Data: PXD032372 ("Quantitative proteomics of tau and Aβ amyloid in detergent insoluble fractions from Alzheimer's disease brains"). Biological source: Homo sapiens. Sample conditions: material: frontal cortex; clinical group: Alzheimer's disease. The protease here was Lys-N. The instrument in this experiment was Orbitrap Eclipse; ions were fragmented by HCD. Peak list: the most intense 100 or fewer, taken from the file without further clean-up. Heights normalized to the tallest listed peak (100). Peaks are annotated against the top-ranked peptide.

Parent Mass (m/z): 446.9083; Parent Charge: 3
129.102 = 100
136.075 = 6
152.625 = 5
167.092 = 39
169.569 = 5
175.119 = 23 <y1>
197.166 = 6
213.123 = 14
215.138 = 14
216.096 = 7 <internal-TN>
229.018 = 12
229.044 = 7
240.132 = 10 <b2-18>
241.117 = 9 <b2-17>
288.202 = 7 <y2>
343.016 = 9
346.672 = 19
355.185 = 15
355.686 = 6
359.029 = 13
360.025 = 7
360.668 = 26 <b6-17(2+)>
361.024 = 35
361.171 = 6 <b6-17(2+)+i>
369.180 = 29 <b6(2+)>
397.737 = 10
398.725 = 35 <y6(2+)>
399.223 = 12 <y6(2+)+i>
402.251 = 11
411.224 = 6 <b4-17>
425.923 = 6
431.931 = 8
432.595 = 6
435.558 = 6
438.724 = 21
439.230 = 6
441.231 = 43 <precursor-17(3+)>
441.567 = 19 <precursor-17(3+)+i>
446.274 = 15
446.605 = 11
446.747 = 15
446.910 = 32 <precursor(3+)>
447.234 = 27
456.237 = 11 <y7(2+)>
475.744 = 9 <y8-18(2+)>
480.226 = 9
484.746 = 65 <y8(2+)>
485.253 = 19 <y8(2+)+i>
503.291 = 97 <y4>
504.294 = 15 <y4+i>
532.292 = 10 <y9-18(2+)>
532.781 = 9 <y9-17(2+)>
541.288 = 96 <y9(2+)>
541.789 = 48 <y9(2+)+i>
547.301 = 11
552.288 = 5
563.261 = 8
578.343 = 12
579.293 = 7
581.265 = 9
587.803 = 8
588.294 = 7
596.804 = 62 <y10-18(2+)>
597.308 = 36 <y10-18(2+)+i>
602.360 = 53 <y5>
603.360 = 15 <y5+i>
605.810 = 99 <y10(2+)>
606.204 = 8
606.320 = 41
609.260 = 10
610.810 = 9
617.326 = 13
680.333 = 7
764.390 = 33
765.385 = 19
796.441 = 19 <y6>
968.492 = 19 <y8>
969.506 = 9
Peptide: KELGDH(cam)VTNLR
Estimated confidence: fairly confident, 90%
PTMs: carbamidomethylation on H6; Chemical formula: C56H95N19O19; Theoretical neutral mass: 1337.7052 Da; Mass error: -1.6 ppm; Intensity explained: 58%; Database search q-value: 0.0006; Organism: Homo sapiens; Measured neutral mass: 1337.703 Da; Order not fixed by the main ion series: T8-N9